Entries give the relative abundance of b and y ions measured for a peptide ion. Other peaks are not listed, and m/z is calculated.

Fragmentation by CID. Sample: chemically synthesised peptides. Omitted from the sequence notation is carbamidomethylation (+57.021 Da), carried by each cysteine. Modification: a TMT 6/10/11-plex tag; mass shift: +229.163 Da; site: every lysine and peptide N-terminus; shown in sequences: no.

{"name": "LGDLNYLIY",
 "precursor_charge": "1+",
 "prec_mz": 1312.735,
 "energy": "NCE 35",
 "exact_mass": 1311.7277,
 "mz": [515.303, 628.387, 742.430, 905.493, 1018.577, 1131.661],
 "abundance": [28, 7, 30, 63, 97, 100],
 "ann": ["b3+", "b4+", "b5+", "b6+", "b7+", "b8+"]}

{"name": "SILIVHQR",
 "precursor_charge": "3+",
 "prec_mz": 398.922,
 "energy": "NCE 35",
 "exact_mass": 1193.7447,
 "mz": [175.119, 220.622, 270.156, 303.178, 317.202, 326.698, 383.240, 430.286, 440.236, 446.795, 510.824, 539.305, 543.370, 652.389, 656.454, 755.523],
 "abundance": [5, 37, 30, 27, 1, 16, 5, 23, 100, 12, 7, 69, 84, 14, 65, 17],
 "ann": ["y1+", "y3++", "y4++", "y2+", "b1+", "y5++", "y6++", "b2+", "y3+", "b6++", "b7++", "y4+", "b3+", "y5+", "b4+", "b5+"]}

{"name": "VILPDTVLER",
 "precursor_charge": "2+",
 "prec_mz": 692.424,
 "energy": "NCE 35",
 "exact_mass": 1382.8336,
 "mz": [329.239, 415.224, 417.246, 442.323, 516.314, 555.407, 617.362, 732.389, 767.486, 829.441, 868.534, 942.525, 967.603, 1055.609, 1080.687, 1209.729],
 "abundance": [31, 1, 1, 38, 2, 48, 100, 2, 71, 43, 9, 24, 12, 47, 7, 13],
 "ann": ["b1+", "y7++", "y3+", "b2+", "y4+", "b3+", "y5+", "y6+", "b5+", "y7+", "b6+", "y8+", "b7+", "y9+", "b8+", "b9+"]}

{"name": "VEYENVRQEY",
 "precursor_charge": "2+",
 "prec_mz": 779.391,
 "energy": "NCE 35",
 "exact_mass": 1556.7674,
 "mz": [329.239, 439.182, 458.281, 560.303, 595.283, 615.275, 621.345, 624.333, 688.854, 694.352, 750.387, 808.395, 864.430, 937.437, 963.498, 1100.501, 1119.600, 1229.543, 1247.658],
 "abundance": [15, 1, 30, 48, 9, 2, 11, 15, 100, 7, 32, 24, 30, 10, 28, 35, 4, 34, 1],
 "ann": ["b1+", "y3+", "b2+", "b7++", "y4+", "y9++", "b3+", "b8++", "b9++", "y5+", "b4+", "y6+", "b5+", "y7+", "b6+", "y8+", "b7+", "y9+", "b8+"]}

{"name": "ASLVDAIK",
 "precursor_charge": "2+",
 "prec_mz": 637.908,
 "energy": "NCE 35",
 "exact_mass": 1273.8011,
 "mz": [301.207, 376.276, 388.239, 489.360, 501.323, 560.397, 600.392, 675.424, 715.419, 774.492, 786.456, 887.576, 899.540, 974.608],
 "abundance": [9, 33, 10, 10, 21, 100, 22, 25, 86, 19, 13, 6, 19, 85],
 "ann": ["b1+", "y1+", "b2+", "y2+", "b3+", "y3+", "b4+", "y4+", "b5+", "y5+", "b6+", "y6+", "b7+", "y7+"]}

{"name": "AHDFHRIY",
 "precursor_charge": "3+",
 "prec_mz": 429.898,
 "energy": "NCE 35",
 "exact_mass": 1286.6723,
 "mz": [182.081, 219.637, 277.150, 295.165, 301.207, 350.684, 368.200, 419.214, 438.266, 451.266, 497.264, 553.293, 553.806, 588.325, 700.362, 735.394, 850.421],
 "abundance": [3, 10, 29, 25, 5, 14, 100, 4, 8, 13, 8, 61, 19, 25, 4, 7, 2],
 "ann": ["y1+", "b2++", "b3++", "y2+", "b1+", "b4++", "y5++", "b5++", "b2+", "y3+", "b6++", "b3+", "b7++", "y4+", "b4+", "y5+", "y6+"]}

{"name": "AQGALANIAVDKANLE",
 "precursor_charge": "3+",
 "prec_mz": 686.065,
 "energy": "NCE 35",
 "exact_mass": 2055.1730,
 "mz": [261.145, 375.187, 429.266, 446.225, 486.287, 509.293, 544.811, 557.324, 601.353, 658.375, 670.409, 741.446, 803.482, 805.985, 841.504, 855.489, 898.525, 918.509, 955.067, 968.573, 1017.578, 1088.615],
 "abundance": [5, 5, 5, 10, 5, 5, 5, 20, 5, 20, 15, 10, 10, 100, 95, 20, 60, 20, 5, 5, 10, 10],
 "ann": ["y2+", "y3+", "b2+", "y4+", "b3+", "y7++", "y8++", "b4+", "y9++", "y10++", "b5+", "b6+", "y5+", "b12++", "b13++", "b7+", "b14++", "y6+", "b15++", "b8+", "y7+", "y8+"]}

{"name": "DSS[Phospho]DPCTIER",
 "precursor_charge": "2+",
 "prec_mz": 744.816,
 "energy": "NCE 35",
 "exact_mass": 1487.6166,
 "mz": [304.162, 345.197, 432.229, 518.293, 599.228, 678.324, 714.254, 775.377, 890.404, 1144.434, 1314.512],
 "abundance": [1, 5, 1, 2, 2, 3, 44, 100, 10, 2, 2],
 "ann": ["y2+", "b1+", "b2+", "y4+", "b3+", "y5+", "b4+", "y6+", "y7+", "y9+", "b9+"]}

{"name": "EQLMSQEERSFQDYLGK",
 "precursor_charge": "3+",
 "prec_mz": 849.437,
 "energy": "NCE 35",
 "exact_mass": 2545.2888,
 "mz": [359.213, 376.276, 433.297, 487.271, 546.381, 600.355, 671.869, 680.840, 709.445, 724.356, 731.396, 736.391, 797.890, 800.912, 818.428, 824.472, 861.920, 908.457, 919.433, 946.487, 952.530, 973.978, 1000.965, 1030.520, 1057.507, 1075.529, 1086.017, 1094.549, 1099.599, 1186.631, 1204.572],
 "abundance": [5, 9, 11, 8, 8, 9, 16, 5, 55, 3, 12, 30, 3, 2, 13, 11, 7, 11, 100, 5, 4, 7, 9, 9, 9, 16, 8, 14, 3, 19, 6],
 "ann": ["b1+", "y1+", "y2+", "b2+", "y3+", "b3+", "y9++", "b9++", "y4+", "b10++", "b4+", "y10++", "b11++", "y11++", "b5+", "y5+", "b12++", "y13++", "b13++", "b6+", "y6+", "y14++", "b14++", "y15++", "b15++", "b7+", "b16++", "y16++", "y7+", "y8+", "b8+"]}

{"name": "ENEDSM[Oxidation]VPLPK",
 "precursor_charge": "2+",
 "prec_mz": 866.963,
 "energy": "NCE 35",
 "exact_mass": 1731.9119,
 "mz": [359.213, 376.276, 473.328, 586.413, 602.298, 683.465, 717.325, 782.534, 804.357, 929.569, 951.393, 1016.601, 1050.461, 1131.628, 1147.514, 1260.671, 1357.651, 1374.714],
 "abundance": [5, 9, 100, 2, 9, 83, 68, 10, 11, 3, 17, 29, 46, 5, 2, 40, 2, 4],
 "ann": ["b1+", "y1+", "y2+", "y3+", "b3+", "y4+", "b4+", "y5+", "b5+", "y6+", "b6+", "y7+", "b7+", "y8+", "b8+", "y9+", "b10+", "y10+"]}

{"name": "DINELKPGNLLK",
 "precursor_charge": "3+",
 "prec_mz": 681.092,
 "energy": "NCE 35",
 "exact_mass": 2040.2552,
 "mz": [345.197, 376.276, 435.784, 458.281, 489.360, 572.324, 586.358, 602.444, 614.413, 634.884, 663.395, 670.955, 701.367, 716.487, 720.417, 735.476, 773.508, 776.959, 792.498, 814.451, 833.501, 849.040, 870.561, 1171.709],
 "abundance": [11, 13, 2, 5, 11, 24, 100, 10, 16, 1, 6, 11, 14, 4, 19, 5, 4, 15, 11, 10, 13, 19, 63, 5],
 "ann": ["b1+", "y1+", "y6++", "b2+", "y2+", "b3+", "b6++", "y3+", "y7++", "b7++", "b8++", "y8++", "b4+", "y4+", "b9++", "y9++", "y5+", "b10++", "y10++", "b5+", "b11++", "y11++", "y6+", "b6+"]}